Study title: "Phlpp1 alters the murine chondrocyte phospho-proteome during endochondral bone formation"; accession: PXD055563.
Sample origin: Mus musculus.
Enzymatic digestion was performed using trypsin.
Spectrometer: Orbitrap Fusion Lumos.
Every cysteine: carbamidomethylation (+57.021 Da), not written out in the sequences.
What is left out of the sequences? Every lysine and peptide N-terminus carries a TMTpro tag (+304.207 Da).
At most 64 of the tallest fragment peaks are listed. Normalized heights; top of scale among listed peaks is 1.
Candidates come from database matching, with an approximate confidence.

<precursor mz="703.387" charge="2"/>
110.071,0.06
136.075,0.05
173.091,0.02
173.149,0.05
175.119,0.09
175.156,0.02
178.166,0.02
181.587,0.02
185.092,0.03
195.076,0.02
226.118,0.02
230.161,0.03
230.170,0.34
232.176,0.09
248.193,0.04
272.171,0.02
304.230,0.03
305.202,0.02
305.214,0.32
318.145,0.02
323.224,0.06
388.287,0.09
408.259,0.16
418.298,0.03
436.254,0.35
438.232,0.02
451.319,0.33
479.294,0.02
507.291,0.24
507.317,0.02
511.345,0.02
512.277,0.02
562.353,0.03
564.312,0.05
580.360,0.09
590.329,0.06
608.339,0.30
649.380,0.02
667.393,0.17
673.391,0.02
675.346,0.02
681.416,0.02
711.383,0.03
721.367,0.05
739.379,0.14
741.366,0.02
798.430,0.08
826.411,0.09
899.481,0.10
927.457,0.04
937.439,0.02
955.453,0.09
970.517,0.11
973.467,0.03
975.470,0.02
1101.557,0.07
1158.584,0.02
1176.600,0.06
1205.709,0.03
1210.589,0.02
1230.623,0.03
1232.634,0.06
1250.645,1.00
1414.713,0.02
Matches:
1. MATMSEK (99%)
Elemental formula: C47[13C]14H106N10[15N]4O18S2 | Share of listed intensity explained: 51% | Cleavages seen: 6 of 6 | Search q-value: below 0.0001 | Protein match: p21-activated protein kinase-interacting protein 1 (Pak1ip1, Q9DCE5) | Position in protein: 370-376
Annotation: 173.091: int(AT); 305.214: whole tag; 408.259: a1; 436.254: b1; 451.319: y1; 479.294: a2; 507.291: b2; 562.353: y2-H2O; 580.360: y2; 590.329: b3-H2O; 608.339: b3; 649.380: y3-H2O; 667.393: y3; 711.383: a4; 721.367: b4-H2O; 739.379: b4; 798.430: y4; 826.411: b5; 899.481: y5; 927.457: a6; 937.439: b6-H2O; 955.453: b6; 970.517: y6